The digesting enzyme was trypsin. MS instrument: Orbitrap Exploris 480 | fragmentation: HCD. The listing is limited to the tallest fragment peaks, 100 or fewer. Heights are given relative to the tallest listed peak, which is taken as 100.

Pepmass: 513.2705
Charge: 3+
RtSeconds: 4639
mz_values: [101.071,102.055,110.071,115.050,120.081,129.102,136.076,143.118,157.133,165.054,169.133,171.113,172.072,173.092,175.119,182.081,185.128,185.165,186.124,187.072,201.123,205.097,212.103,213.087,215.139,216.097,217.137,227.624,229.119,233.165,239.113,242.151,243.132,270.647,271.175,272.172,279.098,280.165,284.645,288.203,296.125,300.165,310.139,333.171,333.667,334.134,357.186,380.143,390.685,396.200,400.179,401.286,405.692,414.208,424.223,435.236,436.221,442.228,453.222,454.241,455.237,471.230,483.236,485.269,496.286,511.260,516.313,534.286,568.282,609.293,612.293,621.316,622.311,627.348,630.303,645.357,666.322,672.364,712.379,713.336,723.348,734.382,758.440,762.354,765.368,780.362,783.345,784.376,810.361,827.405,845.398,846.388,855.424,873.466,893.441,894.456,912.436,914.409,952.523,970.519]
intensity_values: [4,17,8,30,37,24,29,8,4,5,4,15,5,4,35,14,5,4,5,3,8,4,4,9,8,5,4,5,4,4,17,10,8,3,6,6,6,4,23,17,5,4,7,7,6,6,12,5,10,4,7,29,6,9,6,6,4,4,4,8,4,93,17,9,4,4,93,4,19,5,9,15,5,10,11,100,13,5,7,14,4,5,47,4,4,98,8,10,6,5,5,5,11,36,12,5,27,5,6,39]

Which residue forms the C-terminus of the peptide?
The residue is arginine (R).

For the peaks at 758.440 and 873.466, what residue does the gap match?
Observed 115.026, residue mass 115.027, matched to aspartate (D).

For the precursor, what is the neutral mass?
The value is 1536.790 Da, the product of (m/z − 1.00728) and 3.

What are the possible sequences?
GGGGKGGPPDLEDIIR
ID confidence: near certain, 99%

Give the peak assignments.
175.119 y1, 288.203 y2, 401.286 y3, 516.313 y4, 645.357 y5, 758.440 y6, 873.466 y7, 970.519 y8, 534.286 y9(2+), 712.379 y14(2+), 115.050 b2, 172.072 b3, 357.186 b5, 414.208 b6, 471.230 b7, 568.282 b8, 284.645 b8(2+), 333.171 b9(2+), 780.362 b10, 390.685 b10(2+), 893.441 b11, 271.175 y2-NH3, 627.348 y5-H2O, 396.200 b6-H2O, 453.222 b7-H2O, 762.354 b10-H2O, 186.124 internal GK, 201.123 internal DL-CO, 212.103 internal GGP, 213.087 internal PD, 215.139 internal LE-CO, 229.119 internal DL, 243.132 internal LE, 300.165 internal GGGK, 310.139 internal PPD, 102.055 Imm-E

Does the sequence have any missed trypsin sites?
Missed cleavage count: 1; located after K5.